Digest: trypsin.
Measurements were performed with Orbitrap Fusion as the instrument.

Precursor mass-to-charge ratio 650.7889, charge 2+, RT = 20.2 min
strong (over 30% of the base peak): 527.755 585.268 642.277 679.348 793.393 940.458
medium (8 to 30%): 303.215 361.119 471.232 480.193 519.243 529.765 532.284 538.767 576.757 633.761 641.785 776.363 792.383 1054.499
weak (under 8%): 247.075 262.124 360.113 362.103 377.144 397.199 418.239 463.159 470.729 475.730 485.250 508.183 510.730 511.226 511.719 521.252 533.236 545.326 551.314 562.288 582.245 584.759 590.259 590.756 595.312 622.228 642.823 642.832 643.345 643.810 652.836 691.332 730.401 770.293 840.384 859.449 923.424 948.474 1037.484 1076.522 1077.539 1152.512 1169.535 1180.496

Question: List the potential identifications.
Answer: MDNFNFNDKR
Conf.: 99%

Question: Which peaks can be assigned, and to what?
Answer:
247.08  b2+
303.22  y2+
361.12  b3+
377.14  internal DNF
397.20  y6++
418.24  y3+
470.73  y7++
480.19  a4+
508.18  b4+
519.24  y8-NH3++
527.76  y8++
532.28  y4+
576.76  y9-NH3++
585.27  y9++
622.23  b5+
641.79  precursor-H2O++
642.28  precursor-NH3++
679.35  y5+
776.36  y6-NH3+
793.39  y6+
923.42  y7-NH3+
940.46  y7+
1037.48  y8-NH3+
1054.50  y8+
1152.51  y9-NH3+
1169.54  y9+

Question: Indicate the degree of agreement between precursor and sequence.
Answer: We calculate m/z 650.7906, so the error is -2.6 ppm.

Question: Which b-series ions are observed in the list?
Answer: b2, b3, b4 and b5.

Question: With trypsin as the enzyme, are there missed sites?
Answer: 1; cleavage was missed after K9.

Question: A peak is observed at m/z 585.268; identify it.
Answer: The ion y9++ gives the peak at m/z 585.268; it corresponds to the last 9 residues (DNFNFNDKR), charge 2+.